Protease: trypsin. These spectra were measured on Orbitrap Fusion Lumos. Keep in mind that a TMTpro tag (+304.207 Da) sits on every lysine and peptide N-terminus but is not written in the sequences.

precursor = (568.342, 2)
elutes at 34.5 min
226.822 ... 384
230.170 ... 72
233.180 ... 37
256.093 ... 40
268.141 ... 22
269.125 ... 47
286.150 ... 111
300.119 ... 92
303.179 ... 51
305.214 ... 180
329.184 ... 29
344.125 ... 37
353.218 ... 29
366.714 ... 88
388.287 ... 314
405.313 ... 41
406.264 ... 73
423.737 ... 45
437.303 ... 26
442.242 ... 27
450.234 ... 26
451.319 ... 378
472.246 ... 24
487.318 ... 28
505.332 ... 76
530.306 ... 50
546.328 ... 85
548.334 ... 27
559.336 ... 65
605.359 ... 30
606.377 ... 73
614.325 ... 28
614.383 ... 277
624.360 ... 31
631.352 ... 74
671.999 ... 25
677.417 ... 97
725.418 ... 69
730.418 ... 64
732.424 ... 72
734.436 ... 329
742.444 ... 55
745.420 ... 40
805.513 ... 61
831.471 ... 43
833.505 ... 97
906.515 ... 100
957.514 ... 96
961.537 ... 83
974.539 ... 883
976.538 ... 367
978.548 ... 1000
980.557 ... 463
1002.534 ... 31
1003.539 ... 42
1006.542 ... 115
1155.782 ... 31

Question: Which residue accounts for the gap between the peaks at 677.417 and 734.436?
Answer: Observed difference: 57.019. Matching residue: glycine (G). Residue mass: 57.021.

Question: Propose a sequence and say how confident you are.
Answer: TVTAGVQR [near certain]

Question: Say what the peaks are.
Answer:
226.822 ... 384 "unknown"
230.170 ... 72 "unknown"
233.180 ... 37 "unknown"
256.093 ... 40 "unknown"
268.141 ... 22 "unknown"
269.125 ... 47 "unknown"
286.150 ... 111 "y2-17"
300.119 ... 92 "unknown"
303.179 ... 51 "y2"
305.214 ... 180 "whole tag"
329.184 ... 29 "unknown"
344.125 ... 37 "unknown"
353.218 ... 29 "unknown"
366.714 ... 88 "unknown"
388.287 ... 314 "unknown"
405.313 ... 41 "unknown"
406.264 ... 73 "b1"
423.737 ... 45 "unknown"
437.303 ... 26 "unknown"
442.242 ... 27 "y4-17"
450.234 ... 26 "unknown"
451.319 ... 378 "unknown"
472.246 ... 24 "unknown"
487.318 ... 28 "b2-18"
505.332 ... 76 "b2"
530.306 ... 50 "y5"
546.328 ... 85 "unknown"
548.334 ... 27 "unknown"
559.336 ... 65 "precursor-18^2"
605.359 ... 30 "unknown"
606.377 ... 73 "b3"
614.325 ... 28 "y6-17"
614.383 ... 277 "unknown"
624.360 ... 31 "unknown"
631.352 ... 74 "y6"
671.999 ... 25 "unknown"
677.417 ... 97 "b4"
725.418 ... 69 "unknown"
730.418 ... 64 "y7"
732.424 ... 72 "unknown"
734.436 ... 329 "b5"
742.444 ... 55 "unknown"
745.420 ... 40 "unknown"
805.513 ... 61 "a6"
831.471 ... 43 "unknown"
833.505 ... 97 "b6"
906.515 ... 100 "unknown"
957.514 ... 96 "unknown"
961.537 ... 83 "unknown"
974.539 ... 883 "unknown"
976.538 ... 367 "unknown"
978.548 ... 1000 "unknown"
980.557 ... 463 "unknown"
1002.534 ... 31 "unknown"
1003.539 ... 42 "unknown"
1006.542 ... 115 "unknown"
1155.782 ... 31 "unknown"